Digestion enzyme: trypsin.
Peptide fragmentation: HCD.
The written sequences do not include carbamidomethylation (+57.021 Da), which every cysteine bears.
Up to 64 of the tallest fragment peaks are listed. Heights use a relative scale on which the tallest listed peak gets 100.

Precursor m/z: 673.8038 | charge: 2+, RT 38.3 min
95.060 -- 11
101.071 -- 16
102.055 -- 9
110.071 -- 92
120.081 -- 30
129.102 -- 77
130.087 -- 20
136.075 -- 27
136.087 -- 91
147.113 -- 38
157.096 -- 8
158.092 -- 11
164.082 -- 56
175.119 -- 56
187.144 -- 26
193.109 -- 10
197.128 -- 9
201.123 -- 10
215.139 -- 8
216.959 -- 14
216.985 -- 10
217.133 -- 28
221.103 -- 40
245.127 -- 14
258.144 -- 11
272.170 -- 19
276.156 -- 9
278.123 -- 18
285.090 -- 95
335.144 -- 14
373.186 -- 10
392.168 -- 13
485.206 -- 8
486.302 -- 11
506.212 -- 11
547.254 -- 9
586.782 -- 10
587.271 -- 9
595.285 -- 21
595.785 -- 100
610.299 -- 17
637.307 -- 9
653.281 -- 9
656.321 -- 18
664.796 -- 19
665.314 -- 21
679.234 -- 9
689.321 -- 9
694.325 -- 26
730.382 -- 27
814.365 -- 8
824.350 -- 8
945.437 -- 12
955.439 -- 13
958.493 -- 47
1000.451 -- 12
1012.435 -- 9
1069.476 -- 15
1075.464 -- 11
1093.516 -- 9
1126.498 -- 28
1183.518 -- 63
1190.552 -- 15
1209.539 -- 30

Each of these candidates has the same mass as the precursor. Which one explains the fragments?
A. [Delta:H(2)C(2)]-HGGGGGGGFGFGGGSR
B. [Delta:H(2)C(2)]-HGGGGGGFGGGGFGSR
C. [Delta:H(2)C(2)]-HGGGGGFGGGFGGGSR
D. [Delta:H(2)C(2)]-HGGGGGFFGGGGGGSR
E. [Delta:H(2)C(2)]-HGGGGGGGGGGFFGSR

[Delta:H(2)C(2)]-HGGGGGGFGGGGFGSR, option B. b and y ions that find a matching peak: 12 for A, 15 for B, 13 for C, 11 for D and 11 for E.

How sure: probable
Fragment ions: 110.071 H immonium; 120.081 F immonium; 136.087 a1; 158.092 y1-NH3; 164.082 b1; 175.119 y1; 193.109 a2; 221.103 b2; 245.127 y2-NH3; 278.123 b3; 335.144 b4; 392.168 b5; 506.212 b7; 637.307 y7; 653.281 b8; 664.796 parent-H2O++; 694.325 y8; 824.350 b11; 955.439 y11; 1069.476 y13; 1126.498 y14; 1183.518 y15